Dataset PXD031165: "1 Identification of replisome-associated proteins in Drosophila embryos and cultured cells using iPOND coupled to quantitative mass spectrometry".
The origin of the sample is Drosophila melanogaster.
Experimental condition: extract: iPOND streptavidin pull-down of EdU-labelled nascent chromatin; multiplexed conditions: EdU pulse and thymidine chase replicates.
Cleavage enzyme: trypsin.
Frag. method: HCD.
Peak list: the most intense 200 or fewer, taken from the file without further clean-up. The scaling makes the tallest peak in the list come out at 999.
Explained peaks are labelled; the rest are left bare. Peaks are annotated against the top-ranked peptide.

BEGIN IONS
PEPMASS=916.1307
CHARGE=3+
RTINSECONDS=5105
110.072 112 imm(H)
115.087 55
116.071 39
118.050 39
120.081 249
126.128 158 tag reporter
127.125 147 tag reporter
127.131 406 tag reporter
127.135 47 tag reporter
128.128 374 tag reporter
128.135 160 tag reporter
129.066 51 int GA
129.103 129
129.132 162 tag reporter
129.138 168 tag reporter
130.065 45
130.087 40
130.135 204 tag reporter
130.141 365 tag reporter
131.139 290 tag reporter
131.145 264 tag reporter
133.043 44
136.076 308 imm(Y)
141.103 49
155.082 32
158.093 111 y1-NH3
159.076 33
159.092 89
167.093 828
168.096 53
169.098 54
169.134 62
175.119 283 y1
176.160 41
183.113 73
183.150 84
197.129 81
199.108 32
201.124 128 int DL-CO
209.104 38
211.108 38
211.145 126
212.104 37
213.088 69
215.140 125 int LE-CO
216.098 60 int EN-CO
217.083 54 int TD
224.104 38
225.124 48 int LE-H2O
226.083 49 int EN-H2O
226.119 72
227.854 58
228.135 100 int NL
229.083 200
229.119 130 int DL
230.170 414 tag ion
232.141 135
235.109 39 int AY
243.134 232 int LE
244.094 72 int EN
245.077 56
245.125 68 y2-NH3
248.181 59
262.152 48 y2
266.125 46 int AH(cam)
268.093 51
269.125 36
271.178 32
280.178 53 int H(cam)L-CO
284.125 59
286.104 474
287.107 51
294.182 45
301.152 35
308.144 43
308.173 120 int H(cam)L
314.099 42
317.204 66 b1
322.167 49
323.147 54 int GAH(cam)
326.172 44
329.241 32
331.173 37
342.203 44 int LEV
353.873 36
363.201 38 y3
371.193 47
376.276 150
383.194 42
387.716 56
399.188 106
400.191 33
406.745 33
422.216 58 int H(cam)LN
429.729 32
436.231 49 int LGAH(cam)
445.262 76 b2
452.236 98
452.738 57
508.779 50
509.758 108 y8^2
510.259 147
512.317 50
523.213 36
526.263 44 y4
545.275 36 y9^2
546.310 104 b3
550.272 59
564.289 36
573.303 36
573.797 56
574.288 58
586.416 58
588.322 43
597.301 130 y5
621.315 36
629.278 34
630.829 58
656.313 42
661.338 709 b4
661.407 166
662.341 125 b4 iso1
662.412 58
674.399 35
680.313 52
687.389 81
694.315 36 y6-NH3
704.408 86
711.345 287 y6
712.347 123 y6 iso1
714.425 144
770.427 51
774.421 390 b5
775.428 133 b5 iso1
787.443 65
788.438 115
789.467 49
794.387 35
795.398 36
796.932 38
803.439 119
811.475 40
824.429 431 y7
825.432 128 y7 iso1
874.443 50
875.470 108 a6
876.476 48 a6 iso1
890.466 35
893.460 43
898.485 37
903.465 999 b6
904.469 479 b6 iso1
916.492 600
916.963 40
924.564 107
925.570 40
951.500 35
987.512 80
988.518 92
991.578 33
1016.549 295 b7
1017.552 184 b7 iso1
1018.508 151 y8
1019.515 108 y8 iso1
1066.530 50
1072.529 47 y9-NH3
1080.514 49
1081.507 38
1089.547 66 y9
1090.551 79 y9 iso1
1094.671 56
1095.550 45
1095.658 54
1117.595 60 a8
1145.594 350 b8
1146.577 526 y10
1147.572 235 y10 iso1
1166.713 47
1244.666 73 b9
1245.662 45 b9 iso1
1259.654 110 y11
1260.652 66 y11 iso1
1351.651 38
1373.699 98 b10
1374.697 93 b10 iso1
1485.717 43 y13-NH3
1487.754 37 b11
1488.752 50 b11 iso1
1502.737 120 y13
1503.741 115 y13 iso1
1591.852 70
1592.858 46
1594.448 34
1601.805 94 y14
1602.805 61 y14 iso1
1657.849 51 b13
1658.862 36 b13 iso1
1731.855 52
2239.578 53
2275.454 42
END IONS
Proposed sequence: (tmt)-SQTDLELEVENLGAH(cam)LNAYTSR
Probability correct: 0.90
Modified residues: a TMT 6/10/11-plex tag on the N-terminus and carbamidomethylation on H15
Formula: C114[13C]4H189N32[15N]O42
Calculated monoisotopic mass: 2745.3772 Da
Mass error: -2.5 ppm
Matched intensity: 61%
Cleavages seen: 21 of 21
From protein: Mitochondrial-processing peptidase subunit beta (UQCR-C1, Q9VFF0)
Organism: Drosophila melanogaster
Neutral mass: 2745.370 Da
Order not shown by the fragments: none